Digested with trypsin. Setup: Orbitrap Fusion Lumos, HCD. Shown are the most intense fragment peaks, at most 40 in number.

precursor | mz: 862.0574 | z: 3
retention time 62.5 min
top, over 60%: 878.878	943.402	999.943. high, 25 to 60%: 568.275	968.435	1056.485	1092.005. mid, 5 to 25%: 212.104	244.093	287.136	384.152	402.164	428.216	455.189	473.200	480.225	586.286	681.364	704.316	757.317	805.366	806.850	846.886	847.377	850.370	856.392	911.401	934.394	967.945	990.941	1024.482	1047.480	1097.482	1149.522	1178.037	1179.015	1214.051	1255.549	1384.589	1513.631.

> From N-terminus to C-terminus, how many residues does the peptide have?
25 residues.

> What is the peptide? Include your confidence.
{"GTAGDALIEGSVEEGTEYTSHTGM[+15.9949]R": 0.99}

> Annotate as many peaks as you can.
999.943 = y18++, 943.402 = y17++, 878.878 = y16++, 1056.485 = y19++, 968.435 = y8, 568.275 = b7-H2O, 1092.005 = y20++, 455.189 = b6-H2O, 586.286 = b7, 934.394 = y17-H2O++, 1255.549 = y11, 911.401 = y17-CH4SO++, 967.945 = y18-CH4SO++, 805.366 = y7, 757.317 = y13++, 1178.037 = y22++, 384.152 = b5-H2O, 212.104 = b3-H2O, 473.200 = b6, 244.093 = internal-AGD, 704.316 = y6, 1513.631 = y13, 681.364 = b8-H2O, 480.225 = y4, 1097.482 = y9, 402.164 = b5, 990.941 = y18-H2O++, 850.370 = y15++, 1384.589 = y12, 846.886 = y16-CH4SO++, 806.850 = y14++, 287.136 = b4, 1024.482 = y19-CH4SO++, 1149.522 = y21++, 856.392 = p-NH3+++, 1047.480 = y19-H2O++

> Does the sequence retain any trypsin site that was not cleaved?
None.

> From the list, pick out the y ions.
y4, y6, y7, y8, y9, y11, y12, y13, y14, y15, y16, y17, y18, y19, y20, y21 and y22.

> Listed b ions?
b4, b5, b6 and b7.